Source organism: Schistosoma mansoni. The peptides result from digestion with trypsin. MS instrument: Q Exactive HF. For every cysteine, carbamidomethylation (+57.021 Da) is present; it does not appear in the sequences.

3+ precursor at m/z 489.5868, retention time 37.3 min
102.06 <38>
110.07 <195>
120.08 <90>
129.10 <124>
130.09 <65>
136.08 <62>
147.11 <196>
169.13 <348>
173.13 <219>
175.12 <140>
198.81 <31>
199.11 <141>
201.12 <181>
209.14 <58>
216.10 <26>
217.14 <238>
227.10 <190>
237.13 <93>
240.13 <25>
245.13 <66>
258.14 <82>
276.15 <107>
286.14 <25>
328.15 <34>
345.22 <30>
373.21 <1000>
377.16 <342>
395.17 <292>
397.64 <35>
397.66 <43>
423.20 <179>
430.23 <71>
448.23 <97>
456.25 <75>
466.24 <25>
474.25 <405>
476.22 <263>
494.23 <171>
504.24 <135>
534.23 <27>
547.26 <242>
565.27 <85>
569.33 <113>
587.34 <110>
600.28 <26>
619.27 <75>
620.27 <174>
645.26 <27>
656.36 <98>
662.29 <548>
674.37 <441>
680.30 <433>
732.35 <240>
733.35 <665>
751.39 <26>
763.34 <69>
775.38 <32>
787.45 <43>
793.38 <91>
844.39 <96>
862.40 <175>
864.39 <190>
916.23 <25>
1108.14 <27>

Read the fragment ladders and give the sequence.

Precursor m/z = 489.5868, charge = 3+, neutral mass = 1465.739 Da.

y series | from C-terminus | start H2O + H+ (19.018):
y1 147.11: +128.09 = K
y2 276.15: +129.04 = E
y3 373.21: +97.06 = P
y4 474.25: +101.04 = T
y5 587.34: +113.09 = L/I
y6 674.37: +87.03 = S
y7 787.45: +113.08 = L/I
Spacing between the final y ion and MH+: 679.30 = an unassigned stretch

b series, N-terminal residue first, counted from a proton (1.007):
b? 395.17: +394.16 = an unassigned stretch
b? 494.23: +99.06 = V
b? 565.27: +71.04 = A
b? 680.30: +115.03 = D
b? 793.38: +113.08 = L/I

These steps get as far as {394.16}VADLSLTPEK, leaving the gaps open. L is written for L/I.

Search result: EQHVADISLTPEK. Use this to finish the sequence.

EQH accounts for the 394.16 gap (calc. 394.160).
Total: 1465.741 Da calculated, 1465.739 Da from the precursor.

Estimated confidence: 99%
Ions assigned: {"373.21": "y3", "662.29": "b6-H2O", "674.37": "y6", "680.30": "b6", "474.25": "y4", "377.16": "b3-H2O", "395.17": "b3", "476.22": "b4-H2O", "547.26": "b5-H2O", "173.13": "int. IS-CO", "147.11": "y1", "110.07": "imm. H", "227.10": "int. PE", "201.12": "int. IS", "423.20": "int. HVAD", "862.40": "b8-H2O", "494.23": "b4", "199.11": "int. TP", "129.10": "y1-H2O", "569.33": "y5-H2O", "587.34": "y5", "276.15": "y2", "656.36": "y6-H2O", "237.13": "int. HV", "793.38": "b7", "565.27": "b5", "258.14": "y2-H2O", "456.25": "y4-H2O", "130.09": "y1-NH3", "209.14": "int. HV-CO", "787.45": "y7", "102.06": "a1", "328.15": "int. TPE", "286.14": "int. VAD", "466.24": "a4"}